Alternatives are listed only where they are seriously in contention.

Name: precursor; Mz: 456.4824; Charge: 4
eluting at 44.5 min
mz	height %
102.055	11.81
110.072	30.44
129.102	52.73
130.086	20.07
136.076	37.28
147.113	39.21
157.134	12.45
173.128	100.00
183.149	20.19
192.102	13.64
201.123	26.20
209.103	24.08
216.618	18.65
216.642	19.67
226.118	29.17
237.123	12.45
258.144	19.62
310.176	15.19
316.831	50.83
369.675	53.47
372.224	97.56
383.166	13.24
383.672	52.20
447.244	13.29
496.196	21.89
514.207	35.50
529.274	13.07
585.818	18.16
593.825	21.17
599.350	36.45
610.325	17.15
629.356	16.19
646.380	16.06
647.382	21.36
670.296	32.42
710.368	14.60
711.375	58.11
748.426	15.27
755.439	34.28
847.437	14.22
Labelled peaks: immonium E (102.055); immonium H (110.072); y1-H2O (129.102); y1-NH3 (130.086); immonium Y (136.076); y1 (147.113); y2-H2O (258.144); b6(2+) (383.672); y7 (847.437)
Putative IDs:
#1 HYRDGHPITDELLEK (60%)
#2 other (40%)
Likely also present: AHSSMVGVNLPQK (3+, m/z 456.57): b2 (209.103); y3 (372.224); b4 (383.166); b5 (514.207); y5 (599.350); b7 (670.296); y7 (755.439)

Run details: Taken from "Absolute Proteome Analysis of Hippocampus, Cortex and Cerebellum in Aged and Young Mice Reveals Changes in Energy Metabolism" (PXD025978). The sample originates from Mus musculus. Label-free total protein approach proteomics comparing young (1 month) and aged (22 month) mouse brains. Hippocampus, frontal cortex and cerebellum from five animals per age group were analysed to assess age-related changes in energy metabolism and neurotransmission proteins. Experimental condition: strain: C57BL/10J; extract: SDS lysate, MED FASP LysC and trypsin digest. Proteolysis: trypsin. MS/MS on Q Exactive HF, fragmentation by HCD.